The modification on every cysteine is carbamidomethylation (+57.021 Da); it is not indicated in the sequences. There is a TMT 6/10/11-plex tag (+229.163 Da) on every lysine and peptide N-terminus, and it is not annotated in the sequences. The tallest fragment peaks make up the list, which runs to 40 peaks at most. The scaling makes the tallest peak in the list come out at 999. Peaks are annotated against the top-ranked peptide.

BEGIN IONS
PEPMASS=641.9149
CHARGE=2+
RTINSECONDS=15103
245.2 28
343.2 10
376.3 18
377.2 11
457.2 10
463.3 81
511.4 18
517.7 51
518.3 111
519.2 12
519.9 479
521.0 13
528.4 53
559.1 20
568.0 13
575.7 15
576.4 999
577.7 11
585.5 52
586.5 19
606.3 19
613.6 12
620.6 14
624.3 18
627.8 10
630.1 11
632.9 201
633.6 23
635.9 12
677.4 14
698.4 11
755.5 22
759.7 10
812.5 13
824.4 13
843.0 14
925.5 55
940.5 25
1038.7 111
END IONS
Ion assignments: y2 = 245.2; y6 = 585.5; b8 = 925.5; b9 = 1038.7; precursor-H2O^2+ = 632.9; y6 13C = 586.5
Possible sequences:
* NLALGGGLLLL (prob. 0.98)
Elemental formula: C57[13C]4H108N13[15N]O15 | Monoisotopic mass: 1281.8223 Da | Precursor mass error: -5.5 ppm | Share of listed intensity explained: 18% | Observed mass: 1281.815 Da | Order taken from the database: N1-G5, G6-L8

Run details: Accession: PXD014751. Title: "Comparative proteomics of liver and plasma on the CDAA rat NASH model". The origin of the sample is Rattus norvegicus. The sample: strain: Han Wistar (RjHan:WI); time: 12 weeks on diet; diet: CDAA and CSAA animals mixed in one TMT plex. Proteins were subjected to digestion with trypsin. Spectra from Orbitrap Fusion Lumos, fragmentation method CID. Fragment masses are of low resolution, good to about 0.5 m/z.